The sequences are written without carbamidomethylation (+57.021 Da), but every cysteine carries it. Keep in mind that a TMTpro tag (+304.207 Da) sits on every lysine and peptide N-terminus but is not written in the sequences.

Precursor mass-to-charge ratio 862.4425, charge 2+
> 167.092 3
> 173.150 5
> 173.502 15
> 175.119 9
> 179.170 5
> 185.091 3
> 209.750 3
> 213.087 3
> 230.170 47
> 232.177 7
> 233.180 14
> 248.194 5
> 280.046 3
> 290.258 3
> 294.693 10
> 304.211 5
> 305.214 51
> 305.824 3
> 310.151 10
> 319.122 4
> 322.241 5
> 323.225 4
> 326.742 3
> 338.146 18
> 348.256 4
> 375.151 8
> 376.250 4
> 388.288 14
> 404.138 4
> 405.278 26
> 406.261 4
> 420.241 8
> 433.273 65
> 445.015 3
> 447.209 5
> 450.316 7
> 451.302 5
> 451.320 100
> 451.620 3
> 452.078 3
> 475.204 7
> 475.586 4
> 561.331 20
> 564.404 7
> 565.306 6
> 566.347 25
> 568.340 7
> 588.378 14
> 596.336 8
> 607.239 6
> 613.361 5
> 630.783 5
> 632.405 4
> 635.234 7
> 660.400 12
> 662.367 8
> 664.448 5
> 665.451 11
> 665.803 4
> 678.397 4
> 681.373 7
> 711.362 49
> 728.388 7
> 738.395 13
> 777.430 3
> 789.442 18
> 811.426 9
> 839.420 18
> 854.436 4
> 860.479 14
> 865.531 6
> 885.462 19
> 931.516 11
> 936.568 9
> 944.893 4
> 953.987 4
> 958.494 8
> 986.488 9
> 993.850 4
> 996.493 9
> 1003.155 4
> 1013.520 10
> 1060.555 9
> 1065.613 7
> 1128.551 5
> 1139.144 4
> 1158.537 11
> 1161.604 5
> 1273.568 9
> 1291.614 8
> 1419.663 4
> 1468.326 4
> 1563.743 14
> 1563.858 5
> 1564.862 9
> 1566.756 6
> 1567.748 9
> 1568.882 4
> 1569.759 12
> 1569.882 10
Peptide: QYDQFGDDK, 99%
Formula: C64[13C]14H116N14[15N]4O25
Calculated monoisotopic mass: 1722.8710 Da
Error: -0.3 ppm
Organism: Rattus norvegicus
Observed mass: 1722.870 Da
Order taken from the database: none
Peak labels: 305.21 tag ion; 405.28 a1; 433.27 b1; 451.32 y1; 566.35 y2; 568.34 a2; 596.34 b2; 681.37 y3; 711.36 b3; 738.40 y4; 811.43 a4; 839.42 b4; 885.46 y5; 958.49 a5; 986.49 b5; 996.49 y6-NH3; 1013.52 y6; 1128.55 y7; 1158.54 b7; 1273.57 b8; 1291.61 y8
Likely co-fragmented peptide: QQVEAAETIK (2+, m/z 863.00): 561.33 b2; 564.40 y2; 660.40 b3; 665.45 y3; 789.44 b4; 860.48 b5; 865.53 y5; 931.52 b6; 936.57 y6; 1060.56 b7; 1065.61 y7; 1161.60 b8

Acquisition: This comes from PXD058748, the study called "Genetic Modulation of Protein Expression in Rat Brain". The material is from Rattus norvegicus. Sample details: material: whole brain. Digestion: trypsin. For these measurements the instrument was Orbitrap Fusion and fragmentation was done by HCD.